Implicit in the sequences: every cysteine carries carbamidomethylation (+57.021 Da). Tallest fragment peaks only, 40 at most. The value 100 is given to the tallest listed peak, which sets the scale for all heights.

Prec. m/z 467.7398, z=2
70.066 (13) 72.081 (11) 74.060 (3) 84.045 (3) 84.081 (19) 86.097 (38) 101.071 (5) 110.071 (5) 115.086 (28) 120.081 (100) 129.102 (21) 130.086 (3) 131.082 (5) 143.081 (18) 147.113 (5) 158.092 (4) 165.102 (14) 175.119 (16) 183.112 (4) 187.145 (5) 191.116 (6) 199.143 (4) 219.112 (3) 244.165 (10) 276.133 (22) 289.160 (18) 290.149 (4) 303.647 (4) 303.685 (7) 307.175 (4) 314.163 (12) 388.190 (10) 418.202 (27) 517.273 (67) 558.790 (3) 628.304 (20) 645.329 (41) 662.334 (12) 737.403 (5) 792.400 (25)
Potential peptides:
- AAFQVENR, probability 99%
Modified residues: none | Chemical formula: C40H63N13O13 | Calculated monoisotopic mass: 933.4668 Da | Matched intensity: 70% | Bond coverage: 6 of 7
Peaks accounted for:
70.066 (13)[n/a] 72.081 (11)[immonium V] 74.060 (3)[n/a] 84.045 (3)[immonium E-H2O] 84.081 (19)[n/a] 86.097 (38)[n/a] 101.071 (5)[immonium Q] 110.071 (5)[n/a] 115.086 (28)[a2] 120.081 (100)[immonium F] 129.102 (21)[n/a] 130.086 (3)[n/a] 131.082 (5)[n/a] 143.081 (18)[b2] 147.113 (5)[n/a] 158.092 (4)[y1-NH3] 165.102 (14)[n/a] 175.119 (16)[y1] 183.112 (4)[n/a] 187.145 (5)[n/a] 191.116 (6)[AF-CO internal] 199.143 (4)[n/a] 219.112 (3)[AF internal] 244.165 (10)[n/a] 276.133 (22)[FQ internal] 289.160 (18)[y2] 290.149 (4)[b3] 303.647 (4)[n/a] 303.685 (7)[n/a] 307.175 (4)[n/a] 314.163 (12)[y5-H2O²⁺] 388.190 (10)[y6-NH3²⁺] 418.202 (27)[b4] 517.273 (67)[b5] 558.790 (3)[n/a] 628.304 (20)[b6-H2O] 645.329 (41)[y5] 662.334 (12)[n/a] 737.403 (5)[n/a] 792.400 (25)[y6]

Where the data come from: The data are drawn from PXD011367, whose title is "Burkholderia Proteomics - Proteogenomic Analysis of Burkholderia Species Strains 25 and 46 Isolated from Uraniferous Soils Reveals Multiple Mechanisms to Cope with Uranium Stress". The analysed material came from Burkholderia sp. H5.7(2011). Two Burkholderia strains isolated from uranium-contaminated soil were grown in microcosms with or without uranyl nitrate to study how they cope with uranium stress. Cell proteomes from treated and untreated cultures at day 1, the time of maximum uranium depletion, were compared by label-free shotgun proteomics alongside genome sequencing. The sample: strain: SRS-46; genome: SAMN08567954; material: cells; treatment: untreated (no uranium); dose: 0 µM uranium; time: 1 day; medium: 4 M medium with 0.04% yeast extract. Cleaved with trypsin. MS/MS acquired on Q Exactive.